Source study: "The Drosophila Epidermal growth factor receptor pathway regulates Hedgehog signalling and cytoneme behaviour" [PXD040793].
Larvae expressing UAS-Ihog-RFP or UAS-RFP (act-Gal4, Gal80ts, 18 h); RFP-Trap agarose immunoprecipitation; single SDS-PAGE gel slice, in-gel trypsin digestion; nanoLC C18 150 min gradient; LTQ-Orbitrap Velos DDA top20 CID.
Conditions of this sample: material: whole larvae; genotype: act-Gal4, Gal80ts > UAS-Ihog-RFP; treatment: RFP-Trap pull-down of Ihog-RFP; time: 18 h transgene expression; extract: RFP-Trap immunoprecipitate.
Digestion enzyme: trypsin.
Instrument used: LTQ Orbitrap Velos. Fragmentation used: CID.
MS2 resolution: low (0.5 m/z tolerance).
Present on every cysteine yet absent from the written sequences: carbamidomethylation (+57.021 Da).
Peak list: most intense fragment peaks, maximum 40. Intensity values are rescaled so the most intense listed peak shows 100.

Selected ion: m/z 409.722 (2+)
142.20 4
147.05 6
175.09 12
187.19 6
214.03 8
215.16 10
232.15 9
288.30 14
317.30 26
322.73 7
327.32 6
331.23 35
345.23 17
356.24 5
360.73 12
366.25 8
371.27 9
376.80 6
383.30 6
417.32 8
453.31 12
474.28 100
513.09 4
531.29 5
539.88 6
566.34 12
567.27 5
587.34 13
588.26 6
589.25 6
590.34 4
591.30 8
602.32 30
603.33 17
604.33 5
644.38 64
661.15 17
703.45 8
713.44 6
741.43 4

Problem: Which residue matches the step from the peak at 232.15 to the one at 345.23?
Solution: Difference 113.08, in line with leucine or isoleucine (L/I) (residue mass 113.08).

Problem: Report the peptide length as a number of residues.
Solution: The peptide has 8 residues.

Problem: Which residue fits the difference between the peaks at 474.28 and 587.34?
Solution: Between the peaks lies a gap of 113.06, matching leucine or isoleucine (L/I), for which the residue mass is 113.08.

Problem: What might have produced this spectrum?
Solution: SSGLGELR
How sure: very strong

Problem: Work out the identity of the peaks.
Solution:
a2	147.05
b2 or y1	175.09
b3-H2O	214.03
b3	232.15
y2	288.30
y6++	322.73
b4-H2O	327.32
b4	345.23
y7++	366.25
y3	417.32
y4	474.28
b6	531.29
y5	587.34
y5 isotope	588.26
y6	644.38
y7-H2O	713.44

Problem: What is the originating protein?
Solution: Acyl-coenzyme A oxidase (Acox3, B7Z028), residues 463 to 470.

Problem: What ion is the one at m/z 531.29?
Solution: m/z 531.29 corresponds to b6, i.e. the first 6 residues (SSGLGE), charge 1+.

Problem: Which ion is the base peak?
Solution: The ion y4 accounts for m/z 474.28: the last 4 residues (GELR), charge 1+.

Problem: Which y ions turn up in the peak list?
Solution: y2, y3, y4, y5, y6 and y7.